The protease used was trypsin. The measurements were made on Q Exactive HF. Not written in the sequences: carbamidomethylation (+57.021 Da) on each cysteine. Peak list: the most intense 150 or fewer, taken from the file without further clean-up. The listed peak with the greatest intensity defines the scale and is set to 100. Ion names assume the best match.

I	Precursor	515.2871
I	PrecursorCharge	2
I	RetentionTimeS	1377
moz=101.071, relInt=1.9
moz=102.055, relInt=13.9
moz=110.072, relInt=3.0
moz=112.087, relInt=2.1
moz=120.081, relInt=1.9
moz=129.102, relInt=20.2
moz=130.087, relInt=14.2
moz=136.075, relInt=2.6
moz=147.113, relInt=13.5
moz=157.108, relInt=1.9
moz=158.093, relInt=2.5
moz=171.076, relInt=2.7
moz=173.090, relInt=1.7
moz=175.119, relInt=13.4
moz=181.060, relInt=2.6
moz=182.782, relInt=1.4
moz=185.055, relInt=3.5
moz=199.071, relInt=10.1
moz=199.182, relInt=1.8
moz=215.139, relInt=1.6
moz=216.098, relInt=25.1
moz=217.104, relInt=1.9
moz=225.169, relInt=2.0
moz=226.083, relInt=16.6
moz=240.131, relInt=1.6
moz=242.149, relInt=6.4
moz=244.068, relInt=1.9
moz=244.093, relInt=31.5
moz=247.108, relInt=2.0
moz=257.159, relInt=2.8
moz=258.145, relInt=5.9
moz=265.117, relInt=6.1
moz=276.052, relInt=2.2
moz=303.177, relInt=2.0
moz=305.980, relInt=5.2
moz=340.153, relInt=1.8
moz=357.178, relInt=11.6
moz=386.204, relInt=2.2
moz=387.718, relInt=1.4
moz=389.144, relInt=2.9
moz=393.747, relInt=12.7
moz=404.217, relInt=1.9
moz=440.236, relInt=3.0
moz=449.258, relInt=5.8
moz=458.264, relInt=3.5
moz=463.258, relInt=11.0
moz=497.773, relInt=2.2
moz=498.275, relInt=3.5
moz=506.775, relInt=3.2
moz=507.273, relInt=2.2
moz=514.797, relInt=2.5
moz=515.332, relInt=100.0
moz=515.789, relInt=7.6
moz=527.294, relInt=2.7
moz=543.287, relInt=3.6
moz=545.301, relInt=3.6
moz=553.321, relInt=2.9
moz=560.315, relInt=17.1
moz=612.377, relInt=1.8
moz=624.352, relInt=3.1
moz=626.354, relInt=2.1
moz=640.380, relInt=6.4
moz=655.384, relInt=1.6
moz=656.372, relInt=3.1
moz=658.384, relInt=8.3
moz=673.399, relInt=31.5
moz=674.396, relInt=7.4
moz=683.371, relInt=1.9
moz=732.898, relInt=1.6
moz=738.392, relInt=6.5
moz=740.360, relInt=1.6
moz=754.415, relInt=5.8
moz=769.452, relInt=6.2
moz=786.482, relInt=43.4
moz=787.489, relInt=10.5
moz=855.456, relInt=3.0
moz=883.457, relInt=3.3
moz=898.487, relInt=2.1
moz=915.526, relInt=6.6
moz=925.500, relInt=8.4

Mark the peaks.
[(147.113, "y1+ +K"), (404.217, "y3+ +QE"), (560.315, "y4+ +R"), (673.399, "y5+ +I"), (786.482, "y6+ +L"), (393.747, "y6++"), (915.526, "y7+ +E"), (458.264, "y7++"), (244.093, "b2+ +NE"), (357.178, "b3+ +L"), (626.354, "b5+ +IR"), (754.415, "b6+ +Q"), (883.457, "b7+ +E"), (129.102, "y1-H2O+"), (130.087, "y1-NH3+"), (258.145, "y2-H2O+"), (386.204, "y3-H2O+"), (543.287, "y4-NH3+"), (655.384, "y5-H2O+"), (656.372, "y5-NH3+"), (769.452, "y6-NH3+"), (898.487, "y7-NH3+"), (449.258, "y7-H2O++"), (226.083, "b2-H2O+"), (340.153, "b3-NH3+"), (216.098, "a2+"), (506.775, "parent-NH3++"), (527.294, "internal IRQE"), (101.071, "immonium Q"), (102.055, "immonium E"), (112.087, "immonium R-NH3"), (507.273, "parent-NH3++ M+1"), (787.489, "y6+ M+1")]

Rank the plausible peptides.
NELIRQEK
Probability correct: 99%

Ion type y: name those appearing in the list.
y1, y3, y4, y5, y6 and y7.

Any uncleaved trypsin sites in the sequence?
1, after R5.